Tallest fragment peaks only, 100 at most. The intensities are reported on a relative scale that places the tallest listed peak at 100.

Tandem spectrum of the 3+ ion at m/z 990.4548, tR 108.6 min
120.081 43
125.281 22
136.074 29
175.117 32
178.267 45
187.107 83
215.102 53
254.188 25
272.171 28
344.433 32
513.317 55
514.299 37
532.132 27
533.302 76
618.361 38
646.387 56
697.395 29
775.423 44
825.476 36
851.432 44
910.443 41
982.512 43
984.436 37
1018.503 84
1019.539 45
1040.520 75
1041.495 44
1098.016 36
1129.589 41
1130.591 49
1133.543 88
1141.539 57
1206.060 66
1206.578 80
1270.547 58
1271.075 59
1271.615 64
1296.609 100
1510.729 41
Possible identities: unassigned
Measured neutral mass: 2968.343 Da

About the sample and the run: The sample: organism: Saccharomyces cerevisiae. Proteins were subjected to digestion with trypsin. For these spectra the fragmentation method was HCD.